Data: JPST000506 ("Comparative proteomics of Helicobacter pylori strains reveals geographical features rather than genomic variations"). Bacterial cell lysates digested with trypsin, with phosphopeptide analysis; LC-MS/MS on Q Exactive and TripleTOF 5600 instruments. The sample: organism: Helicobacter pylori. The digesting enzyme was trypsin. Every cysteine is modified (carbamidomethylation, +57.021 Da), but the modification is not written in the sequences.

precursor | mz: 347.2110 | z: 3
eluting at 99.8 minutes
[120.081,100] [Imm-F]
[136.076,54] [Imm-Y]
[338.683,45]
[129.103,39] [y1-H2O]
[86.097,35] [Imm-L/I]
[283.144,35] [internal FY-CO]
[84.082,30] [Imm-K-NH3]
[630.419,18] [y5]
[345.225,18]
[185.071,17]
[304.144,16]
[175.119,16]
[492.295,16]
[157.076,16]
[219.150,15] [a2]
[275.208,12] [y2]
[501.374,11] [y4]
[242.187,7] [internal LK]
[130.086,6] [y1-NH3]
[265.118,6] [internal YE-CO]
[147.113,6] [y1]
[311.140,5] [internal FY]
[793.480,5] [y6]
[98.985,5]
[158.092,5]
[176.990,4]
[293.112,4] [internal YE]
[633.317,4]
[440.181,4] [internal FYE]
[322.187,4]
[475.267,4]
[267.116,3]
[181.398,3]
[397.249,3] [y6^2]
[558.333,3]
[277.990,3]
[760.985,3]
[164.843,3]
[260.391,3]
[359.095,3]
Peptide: VFYEILKK, probability 99%
Calculated monoisotopic mass: 1038.6114 Da | Precursor error: -0.2 ppm | Cleavages seen: 5 of 7 | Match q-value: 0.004 | Source protein: Homoserine kinase (thrB, O25690) | Location: 60-67 | Protein's organism: Helicobacter pylori | Order not shown by the fragments: V1-F2